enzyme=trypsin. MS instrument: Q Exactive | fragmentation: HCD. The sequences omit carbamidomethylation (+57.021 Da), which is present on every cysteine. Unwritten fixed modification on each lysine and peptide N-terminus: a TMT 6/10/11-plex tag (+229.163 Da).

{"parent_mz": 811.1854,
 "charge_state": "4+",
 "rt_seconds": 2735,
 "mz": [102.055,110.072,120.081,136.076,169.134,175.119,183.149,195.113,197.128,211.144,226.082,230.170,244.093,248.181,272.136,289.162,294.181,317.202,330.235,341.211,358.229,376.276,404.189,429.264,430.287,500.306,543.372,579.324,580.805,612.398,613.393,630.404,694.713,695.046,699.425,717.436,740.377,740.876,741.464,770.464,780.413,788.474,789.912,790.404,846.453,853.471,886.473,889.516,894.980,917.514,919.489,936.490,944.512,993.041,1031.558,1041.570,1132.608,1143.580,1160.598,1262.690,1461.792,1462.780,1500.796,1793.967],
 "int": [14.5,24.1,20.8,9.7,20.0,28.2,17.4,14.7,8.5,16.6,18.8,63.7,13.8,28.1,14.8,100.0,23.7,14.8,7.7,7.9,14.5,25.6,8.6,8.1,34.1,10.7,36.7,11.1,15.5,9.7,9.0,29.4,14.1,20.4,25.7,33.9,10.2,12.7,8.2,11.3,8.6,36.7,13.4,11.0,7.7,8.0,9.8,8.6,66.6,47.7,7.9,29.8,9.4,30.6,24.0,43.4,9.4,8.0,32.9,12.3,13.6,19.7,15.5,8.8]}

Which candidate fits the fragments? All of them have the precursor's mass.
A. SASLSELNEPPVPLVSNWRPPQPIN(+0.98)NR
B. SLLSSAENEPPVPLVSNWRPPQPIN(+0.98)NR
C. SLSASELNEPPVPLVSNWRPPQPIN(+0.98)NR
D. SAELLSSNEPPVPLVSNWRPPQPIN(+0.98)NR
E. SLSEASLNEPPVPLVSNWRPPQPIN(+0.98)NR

Option: B; peptide: SLLSSAENEPPVPLVSNWRPPQPIN(+0.98)NR. Matched b and y ions: 16 for A, 21 for B, 17 for C, 16 for D and 17 for E.

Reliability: 0.99
Assigned peaks: 102.055 immonium E; 169.134 int PV-CO; 175.119 y1; 183.149 int PL-CO; 195.113 int PP; 197.128 int PV; 211.144 int PL; 226.082 int EN-H2O; 230.170 whole tag; 244.093 int EN; 272.136 y2-NH3; 289.162 y2; 294.181 int PPV; 317.202 b1; 404.189 y3; 430.287 b2; 543.372 b3; 612.398 b4-H2O; 630.404 b4; 694.713 y18^3; 695.046 y18^3 iso1; 699.425 b5-H2O; 717.436 b5; 740.377 y12^2; 740.876 y12^2 iso1; 770.464 b6-H2O; 788.474 b6; 789.912 y13^2; 846.453 y14^2; 886.473 y15-NH3^2; 889.516 a7; 894.980 y15^2; 917.514 b7; 936.490 y8; 944.512 y16^2; 993.041 y17^2; 1031.558 b8; 1041.570 y18^2; 1132.608 a9; 1143.580 b9-NH3; 1160.598 b9